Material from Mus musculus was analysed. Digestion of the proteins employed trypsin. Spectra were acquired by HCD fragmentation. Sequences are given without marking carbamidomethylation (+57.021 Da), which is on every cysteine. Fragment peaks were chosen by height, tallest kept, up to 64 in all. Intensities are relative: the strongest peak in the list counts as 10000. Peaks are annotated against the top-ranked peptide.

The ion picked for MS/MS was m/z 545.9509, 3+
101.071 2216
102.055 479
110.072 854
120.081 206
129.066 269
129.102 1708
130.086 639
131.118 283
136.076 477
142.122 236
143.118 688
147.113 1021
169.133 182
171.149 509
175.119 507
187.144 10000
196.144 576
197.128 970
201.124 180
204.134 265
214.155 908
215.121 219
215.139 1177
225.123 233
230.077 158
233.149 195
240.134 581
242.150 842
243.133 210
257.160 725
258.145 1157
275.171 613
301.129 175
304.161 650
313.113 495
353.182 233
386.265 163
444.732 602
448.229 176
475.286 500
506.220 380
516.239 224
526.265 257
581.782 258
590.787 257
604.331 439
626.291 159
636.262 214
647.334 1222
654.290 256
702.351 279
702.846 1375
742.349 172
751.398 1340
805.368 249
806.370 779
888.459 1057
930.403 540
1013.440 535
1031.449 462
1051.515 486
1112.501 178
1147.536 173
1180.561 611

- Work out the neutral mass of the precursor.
  It is 1634.831 Da, since (m/z − 1.00728) × 3 gives that value.

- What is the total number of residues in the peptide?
  Length: 13 residues.

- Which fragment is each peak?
  147.113: y1 +K
275.171: y2 +Q
475.286: y4 +TV
604.331: y5 +E
751.398: y6 +F
888.459: y7 +H
444.732: y7 2+
1051.515: y8 +Y
526.265: y8 2+
1180.561: y9 +E
590.787: y9 2+
647.334: y10 2+ +I
215.139: b2 +TL
129.102: y1-H2O
130.086: y1-NH3
257.160: y2-H2O
258.145: y2-NH3
581.782: y9-H2O 2+
702.351: y11-H2O 2+
702.846: y11-NH3 2+
197.128: b2-H2O
187.144: a2
201.124: internal-TV
214.155: internal-LQ-CO
225.123: internal-IE-H2O
242.150: internal-LQ
243.133: internal-IE
301.129: internal-YH
101.071: Imm-Q
102.055: Imm-E
110.072: Imm-H
120.081: Imm-F
136.076: Imm-Y

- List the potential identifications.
  TLQIEYHFETVQK
Conf.: very strong

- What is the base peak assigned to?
  That's a2 at m/z 187.144, in other words the first 2 residues (TL), charge 1+, minus CO.

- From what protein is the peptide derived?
  Copine-1 (Cpne1, Q8C166), residues 60 to 72.

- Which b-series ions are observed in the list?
  b2.

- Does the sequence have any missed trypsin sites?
  None were missed.